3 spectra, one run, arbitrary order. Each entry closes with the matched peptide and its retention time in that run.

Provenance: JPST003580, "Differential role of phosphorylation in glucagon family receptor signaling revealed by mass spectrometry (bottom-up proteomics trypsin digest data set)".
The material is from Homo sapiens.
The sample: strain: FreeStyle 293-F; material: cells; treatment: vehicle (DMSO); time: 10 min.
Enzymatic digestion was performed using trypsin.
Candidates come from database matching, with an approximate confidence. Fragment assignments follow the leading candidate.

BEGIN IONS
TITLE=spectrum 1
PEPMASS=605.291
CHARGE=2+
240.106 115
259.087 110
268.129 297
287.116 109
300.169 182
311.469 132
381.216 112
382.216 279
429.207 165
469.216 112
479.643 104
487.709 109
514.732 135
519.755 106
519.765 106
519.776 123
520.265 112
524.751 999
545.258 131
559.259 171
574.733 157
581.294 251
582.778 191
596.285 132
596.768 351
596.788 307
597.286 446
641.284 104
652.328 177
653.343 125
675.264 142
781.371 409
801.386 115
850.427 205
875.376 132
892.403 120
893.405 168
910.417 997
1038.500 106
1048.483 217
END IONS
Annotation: 300.169 -> b2, 381.216 -> y3, 429.207 -> b3, 487.709 -> b8-H2O++, 519.755 -> y9++, 581.294 -> y5, 596.285 -> parent-H2O++, 596.768 -> parent-NH3++, 652.328 -> y6, 781.371 -> y7, 892.403 -> y8-H2O, 893.405 -> y8-NH3, 910.417 -> y8, 1038.500 -> y9
Sequences that fit:
1) (cam)-NKEEAAEYAK: 0.90
Recorded at 13.8 min

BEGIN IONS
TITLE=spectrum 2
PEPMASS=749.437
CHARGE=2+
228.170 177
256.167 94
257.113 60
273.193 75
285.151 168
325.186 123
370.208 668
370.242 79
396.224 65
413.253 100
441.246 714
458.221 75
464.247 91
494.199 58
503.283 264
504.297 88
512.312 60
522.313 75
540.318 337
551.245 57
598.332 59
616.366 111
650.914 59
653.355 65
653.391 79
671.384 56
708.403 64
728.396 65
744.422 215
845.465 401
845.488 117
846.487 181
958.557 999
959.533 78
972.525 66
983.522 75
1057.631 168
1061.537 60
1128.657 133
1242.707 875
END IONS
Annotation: 228.170 -> a2, 256.167 -> b2, 370.208 -> b3, 370.242 -> y3-H2O, 413.253 -> a4, 441.246 -> b4, 458.221 -> internal TQID, 503.283 -> y4, 522.313 -> b5-H2O, 540.318 -> b5, 616.366 -> y5, 653.391 -> b6, 671.384 -> y12++, 744.422 -> y6, 845.465 -> y7, 958.557 -> y8, 1057.631 -> y9, 1128.657 -> y10, 1242.707 -> y11
Sequences that fit:
1) (cam)-VVNAVLTQIDQIK: 0.85
Recorded at 56.5 min

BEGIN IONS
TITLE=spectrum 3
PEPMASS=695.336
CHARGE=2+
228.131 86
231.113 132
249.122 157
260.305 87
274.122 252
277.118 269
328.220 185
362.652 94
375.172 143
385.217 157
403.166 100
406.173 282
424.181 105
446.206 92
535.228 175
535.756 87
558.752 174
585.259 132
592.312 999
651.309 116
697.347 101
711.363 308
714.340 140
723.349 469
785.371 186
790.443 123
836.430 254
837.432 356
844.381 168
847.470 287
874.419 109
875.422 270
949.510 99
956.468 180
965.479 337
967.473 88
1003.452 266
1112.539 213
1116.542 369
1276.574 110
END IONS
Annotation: 274.122 -> b2, 558.752 -> b8++, 711.363 -> y6, 874.419 -> y7, 1003.452 -> y8, 1116.542 -> y9, 1276.574 -> y10
Sequences that fit:
1) IC(cam)LEYWNHLAA: 0.98
Looks chimeric with: EFFEIMPNYAK [z=2] - 277.118 -> b2, 592.312 -> y5, 723.349 -> y6, 836.430 -> y7, 965.479 -> y8, 1112.539 -> y9
Recorded at 57.0 min